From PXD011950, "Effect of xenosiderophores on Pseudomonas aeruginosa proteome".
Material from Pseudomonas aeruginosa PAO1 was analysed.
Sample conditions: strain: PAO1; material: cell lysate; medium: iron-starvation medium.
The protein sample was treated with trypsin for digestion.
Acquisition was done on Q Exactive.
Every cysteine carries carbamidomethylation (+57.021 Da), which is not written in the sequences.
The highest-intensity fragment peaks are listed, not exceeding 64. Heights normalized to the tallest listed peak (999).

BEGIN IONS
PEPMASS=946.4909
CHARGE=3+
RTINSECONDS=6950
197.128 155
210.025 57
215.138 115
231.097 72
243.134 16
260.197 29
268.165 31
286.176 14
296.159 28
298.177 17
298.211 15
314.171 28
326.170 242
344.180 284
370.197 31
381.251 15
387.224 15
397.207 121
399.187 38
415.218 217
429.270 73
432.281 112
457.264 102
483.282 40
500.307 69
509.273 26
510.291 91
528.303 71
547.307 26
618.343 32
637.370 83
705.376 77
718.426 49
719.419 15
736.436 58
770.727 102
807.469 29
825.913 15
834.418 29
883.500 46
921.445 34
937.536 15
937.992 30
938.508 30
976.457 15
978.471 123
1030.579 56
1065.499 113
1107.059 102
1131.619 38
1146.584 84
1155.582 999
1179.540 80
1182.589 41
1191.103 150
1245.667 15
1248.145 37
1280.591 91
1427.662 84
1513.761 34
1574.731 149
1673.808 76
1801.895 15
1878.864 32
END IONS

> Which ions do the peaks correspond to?
260.197 = y(2), 432.281 = y(4), 547.307 = y(5), 618.343 = y(6), 705.376 = y(7), 834.418 = y(8), 921.445 = y(9), 978.471 = y(10), 1065.499 = y(11), 1179.540 = y(12), 1280.591 = y(13), 1427.662 = y(14), 1574.731 = y(15), 1673.808 = y(16), 1801.895 = y(17), 1107.059 = y(21)++, 1155.582 = y(22)++, 1191.103 = y(23)++, 215.138 = b(2), 344.180 = b(3), 457.264 = b(4), 528.303 = b(5), 1146.584 = y(22)-H2O++, 1182.589 = y(23)-NH3++, 197.128 = b(2)-H2O, 326.170 = b(3)-H2O, 510.291 = b(5)-H2O, 429.270 = a(4), 500.307 = a(5), 231.097 = internal TE, 243.134 = internal EI, 268.165 = internal TAL-H2O, 286.176 = internal TAL, 296.159 = internal EIA-H2O, 298.177 = internal PSL, 314.171 = internal EIA, 415.218 = internal TEIA, 509.273 = internal PPSLN, 637.370 = internal PPSLNK

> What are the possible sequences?
LTEIAPPSLNKVFFTNSGSESADTALK
Confidence in the match: firm, 99%

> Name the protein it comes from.
Probable pyridoxal-dependent aminotransferase (PA5313, Q9HTP1), residues 98 to 124.

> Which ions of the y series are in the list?
y2, y4, y5, y6, y7, y8, y9, y10, y11, y12, y13, y14, y15, y16, y17, y21, y22 and y23.

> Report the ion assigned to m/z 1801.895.
The peak at m/z 1801.895 comes from y(17), that is, the last 17 residues (KVFFTNSGSESADTALK), charge 1+.

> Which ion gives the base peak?
The m/z 1155.582 peak is y(22)++, meaning the last 22 residues (PPSLNKVFFTNSGSESADTALK), charge 2+.